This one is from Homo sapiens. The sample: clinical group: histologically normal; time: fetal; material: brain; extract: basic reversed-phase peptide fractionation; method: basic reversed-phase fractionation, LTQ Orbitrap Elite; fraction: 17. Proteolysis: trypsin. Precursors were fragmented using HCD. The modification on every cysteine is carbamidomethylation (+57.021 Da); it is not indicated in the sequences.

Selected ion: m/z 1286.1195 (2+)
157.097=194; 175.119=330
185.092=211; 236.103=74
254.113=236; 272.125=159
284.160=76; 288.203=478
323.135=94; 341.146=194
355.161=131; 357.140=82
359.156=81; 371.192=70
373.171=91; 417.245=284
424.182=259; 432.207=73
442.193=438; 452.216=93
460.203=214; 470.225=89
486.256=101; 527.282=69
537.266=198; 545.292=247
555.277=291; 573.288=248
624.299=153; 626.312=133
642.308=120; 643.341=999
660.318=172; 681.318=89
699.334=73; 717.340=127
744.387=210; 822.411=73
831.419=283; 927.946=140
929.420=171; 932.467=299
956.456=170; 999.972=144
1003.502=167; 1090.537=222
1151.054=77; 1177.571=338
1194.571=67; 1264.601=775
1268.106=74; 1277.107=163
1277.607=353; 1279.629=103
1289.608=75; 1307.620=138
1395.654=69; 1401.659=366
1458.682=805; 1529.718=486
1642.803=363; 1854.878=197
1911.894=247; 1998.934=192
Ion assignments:
| m/z | ion |
|---|---|
| 175.119 | y1 |
| 288.203 | y2 |
| 417.245 | y3 |
| 643.341 | y5 |
| 744.387 | y6 |
| 831.419 | y7 |
| 932.467 | y8 |
| 1003.502 | y9 |
| 1090.537 | y10 |
| 1177.571 | y11 |
| 1264.601 | y12 |
| 1401.659 | y13 |
| 1458.682 | y14 |
| 1529.718 | y15 |
| 1642.803 | y16 |
| 1854.878 | y18 |
| 927.946 | y18^2 |
| 1911.894 | y19 |
| 956.456 | y19^2 |
| 1998.934 | y20 |
| 999.972 | y20^2 |
| 185.092 | b2 |
| 272.125 | b3 |
| 359.156 | b4 |
| 460.203 | b5 |
| 573.288 | b6 |
| 660.318 | b7 |
| 717.340 | b8 |
| 929.420 | b10 |
| 1307.620 | b14 |
| 626.312 | y5-NH3 |
| 254.113 | b3-H2O |
| 341.146 | b4-H2O |
| 442.193 | b5-H2O |
| 555.277 | b6-H2O |
| 642.308 | b7-H2O |
| 699.334 | b8-H2O |
| 1289.608 | b14-H2O |
| 157.097 | a2 |
| 432.207 | a5 |
| 545.292 | a6 |
| 1279.629 | a14 |
| 1277.107 | parent-H2O^2 |
| 1277.607 | parent-NH3^2 |
| 357.140 | int(SGPD) |
| 373.171 | int(PSST) |
| 486.256 | int(PSSTL) |
ID: SPSSTLSGPDLAGHSSSATSTPEELR
Confidence in the match: 99%
Modifications: none | Monoisotopic mass: 2570.2096 Da | Error: +5.8 ppm | Backbone bonds with an ion: 22 of 25 | Neutral mass: 2570.224 Da